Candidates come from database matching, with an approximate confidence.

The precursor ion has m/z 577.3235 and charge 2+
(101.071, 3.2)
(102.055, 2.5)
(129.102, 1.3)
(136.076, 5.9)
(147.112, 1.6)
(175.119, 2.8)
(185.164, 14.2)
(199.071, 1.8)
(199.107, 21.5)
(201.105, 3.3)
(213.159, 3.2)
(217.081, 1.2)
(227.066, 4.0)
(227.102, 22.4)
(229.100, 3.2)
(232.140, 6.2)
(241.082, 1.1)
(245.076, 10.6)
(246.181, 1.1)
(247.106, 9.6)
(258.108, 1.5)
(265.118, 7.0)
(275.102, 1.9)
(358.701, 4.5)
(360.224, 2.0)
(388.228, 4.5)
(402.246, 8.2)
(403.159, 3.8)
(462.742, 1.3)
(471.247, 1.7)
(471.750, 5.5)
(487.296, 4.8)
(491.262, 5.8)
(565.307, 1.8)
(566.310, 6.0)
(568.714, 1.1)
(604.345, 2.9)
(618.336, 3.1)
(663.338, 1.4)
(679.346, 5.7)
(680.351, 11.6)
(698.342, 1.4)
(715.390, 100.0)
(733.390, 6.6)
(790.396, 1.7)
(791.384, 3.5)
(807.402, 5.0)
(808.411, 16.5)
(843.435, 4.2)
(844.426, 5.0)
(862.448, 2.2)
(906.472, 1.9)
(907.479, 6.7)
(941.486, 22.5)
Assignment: IVPEPMVVNR, probability 99%
Calculated mass: 1152.6325 Da
Explained intensity: 56%
Cleavages seen: 7 of 9
Identified fragments:
(101.071, 3.2) <none>
(102.055, 2.5) <E immonium>
(129.102, 1.3) <none>
(136.076, 5.9) <none>
(147.112, 1.6) <none>
(175.119, 2.8) <y1>
(185.164, 14.2) <a2>
(199.071, 1.8) <none>
(199.107, 21.5) <internal PE-CO>
(201.105, 3.3) <internal PM-CO>
(213.159, 3.2) <b2>
(217.081, 1.2) <none>
(227.066, 4.0) <none>
(227.102, 22.4) <internal PE>
(229.100, 3.2) <internal PM>
(232.140, 6.2) <none>
(241.082, 1.1) <none>
(245.076, 10.6) <none>
(246.181, 1.1) <none>
(247.106, 9.6) <none>
(258.108, 1.5) <none>
(265.118, 7.0) <none>
(275.102, 1.9) <none>
(358.701, 4.5) <none>
(360.224, 2.0) <none>
(388.228, 4.5) <y3>
(402.246, 8.2) <none>
(403.159, 3.8) <none>
(462.742, 1.3) <none>
(471.247, 1.7) <y8++>
(471.750, 5.5) <none>
(487.296, 4.8) <y4>
(491.262, 5.8) <none>
(565.307, 1.8) <none>
(566.310, 6.0) <none>
(568.714, 1.1) <none>
(604.345, 2.9) <none>
(618.336, 3.1) <y5>
(663.338, 1.4) <none>
(679.346, 5.7) <none>
(680.351, 11.6) <none>
(698.342, 1.4) <none>
(715.390, 100.0) <y6>
(733.390, 6.6) <none>
(790.396, 1.7) <none>
(791.384, 3.5) <none>
(807.402, 5.0) <none>
(808.411, 16.5) <none>
(843.435, 4.2) <none>
(844.426, 5.0) <y7>
(862.448, 2.2) <none>
(906.472, 1.9) <none>
(907.479, 6.7) <none>
(941.486, 22.5) <y8>

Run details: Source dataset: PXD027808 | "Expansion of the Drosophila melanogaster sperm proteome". Origin (species): Drosophila melanogaster. Experimental condition: strain: w1118; material: sperm from seminal vesicles; time: 7 days old; medium: cornmeal medium. Enzyme used for proteolysis: trypsin. The experiment used Q Exactive as its mass spectrometer.